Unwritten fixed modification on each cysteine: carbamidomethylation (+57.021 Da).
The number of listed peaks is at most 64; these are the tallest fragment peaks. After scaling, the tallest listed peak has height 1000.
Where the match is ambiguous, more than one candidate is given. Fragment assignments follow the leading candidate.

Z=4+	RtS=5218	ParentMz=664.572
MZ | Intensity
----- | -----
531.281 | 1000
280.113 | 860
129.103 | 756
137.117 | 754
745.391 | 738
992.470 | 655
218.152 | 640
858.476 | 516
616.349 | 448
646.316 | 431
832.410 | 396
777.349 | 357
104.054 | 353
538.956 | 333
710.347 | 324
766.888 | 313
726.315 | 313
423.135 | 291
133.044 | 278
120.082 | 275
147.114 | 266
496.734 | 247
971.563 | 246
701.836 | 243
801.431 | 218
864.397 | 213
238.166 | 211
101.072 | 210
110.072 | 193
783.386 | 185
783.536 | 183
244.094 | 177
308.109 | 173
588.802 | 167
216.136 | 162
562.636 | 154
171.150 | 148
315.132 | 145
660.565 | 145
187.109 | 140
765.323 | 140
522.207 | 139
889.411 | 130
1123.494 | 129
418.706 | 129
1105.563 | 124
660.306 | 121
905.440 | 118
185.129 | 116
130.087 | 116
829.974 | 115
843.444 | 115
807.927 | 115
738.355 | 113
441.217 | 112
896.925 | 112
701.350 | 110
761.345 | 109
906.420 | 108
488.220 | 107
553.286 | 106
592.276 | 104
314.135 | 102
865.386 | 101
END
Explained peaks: 147.114 -> y1 +K, 218.152 -> y2 +A, 531.281 -> y5 +PTD, 646.316 -> y6 +D, 777.349 -> y7 +M, 905.440 -> y8 +K, 1105.563 -> y10 +IS, 553.286 -> y10++, 588.802 -> y11++ +A, 710.347 -> y13++ +QD, 766.888 -> y14++ +L, 783.386 -> y21+++, 308.109 -> b2 +CF, 423.135 -> b3 +D, 522.207 -> b4 +V, 765.323 -> b6 +KD, 864.397 -> b7 +V, 992.470 -> b8 +Q, 496.734 -> b8++, 1123.494 -> b9 +M, 832.410 -> b14++, 129.103 -> y1-H2O, 130.087 -> y1-NH3, 701.350 -> y13-H2O++, 701.836 -> y13-NH3++, 488.220 -> b8-NH3++, 133.044 -> a1, 280.113 -> a2, 660.306 -> parent-NH3++++, 185.129 -> internal AI, 216.136 -> internal SK, 244.094 -> internal QD, 314.135 -> internal DPT, 315.132 -> internal QDA, 101.072 -> imm Q, 104.054 -> imm M, 120.082 -> imm F
Leading candidate: CFDVKDVQMLQDAISKMDPTDAK 99%
Modifications: only the fixed ones
Theoretical neutral mass: 2654.2390 Da
Intensity explained: 63%
Cleavages seen: 17 of 22
Source protein: Hsp90 co-chaperone Cdc37 (CDC37, Q16543)
Protein positions: 308-330
Protein's organism: Homo sapiens
Neutral mass: 2654.259 Da

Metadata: Sample source (organism): Homo sapiens. Recorded for this sample: extract: whole proteome; method: triplex SILAC (light/medium/heavy), basic reversed-phase fractionation, Q Exactive; silac mix: light DMSO, medium lenalidomide 1 uM, heavy lenalidomide 10 uM; fraction: 19. The enzyme used for digestion was trypsin. The spectra were recorded with HCD fragmentation.